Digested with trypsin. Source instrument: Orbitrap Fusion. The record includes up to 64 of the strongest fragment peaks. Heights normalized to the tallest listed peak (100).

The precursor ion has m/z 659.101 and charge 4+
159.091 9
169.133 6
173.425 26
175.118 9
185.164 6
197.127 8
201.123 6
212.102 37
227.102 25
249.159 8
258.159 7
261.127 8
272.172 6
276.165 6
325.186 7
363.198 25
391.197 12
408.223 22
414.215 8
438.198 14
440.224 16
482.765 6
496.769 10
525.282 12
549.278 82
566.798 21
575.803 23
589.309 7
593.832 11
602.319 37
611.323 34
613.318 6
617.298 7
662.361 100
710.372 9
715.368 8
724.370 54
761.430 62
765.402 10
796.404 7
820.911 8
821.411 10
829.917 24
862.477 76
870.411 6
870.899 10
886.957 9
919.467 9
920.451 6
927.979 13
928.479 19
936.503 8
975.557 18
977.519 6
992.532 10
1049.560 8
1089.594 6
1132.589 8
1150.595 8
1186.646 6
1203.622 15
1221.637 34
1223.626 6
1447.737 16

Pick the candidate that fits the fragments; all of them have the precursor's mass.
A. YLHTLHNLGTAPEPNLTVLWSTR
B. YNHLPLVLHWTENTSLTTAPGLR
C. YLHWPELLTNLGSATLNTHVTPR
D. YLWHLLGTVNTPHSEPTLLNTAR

Pick A, YLHTLHNLGTAPEPNLTVLWSTR.

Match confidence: high, 99%
Assignments: 159.091: imm W | 175.118: y1+ | 201.123: internal-TV | 212.102: internal-PN | 227.102: internal-PE | 249.159: a2+ | 258.159: y2-H2O+ | 276.165: y2+ | 325.186: internal-PNL | 363.198: y3+ | 414.215: b3+ | 438.198: internal-PEPN | 440.224: b7++ | 496.769: b8++ | 525.282: b9++ | 549.278: y4+ | 566.798: b10-H2O++ | 575.803: b10++ | 593.832: y10++ | 602.319: b11-H2O++ | 611.323: b11++ | 662.361: y5+ | 715.368: b13-H2O++ | 724.370: b13++ | 761.430: y6+ | 765.402: b6+ | 820.911: b15-H2O++ | 821.411: b15-NH3++ | 829.917: b15++ | 862.477: y7+ | 927.979: b17-H2O++ | 928.479: b17-NH3++ | 975.557: y8+ | 977.519: b18-H2O++ | 992.532: b8+ | 1049.560: b9+ | 1089.594: y9+ | 1132.589: b10-H2O+ | 1150.595: b10+ | 1186.646: y10+ | 1203.622: b11-H2O+ | 1221.637: b11+ | 1447.737: b13+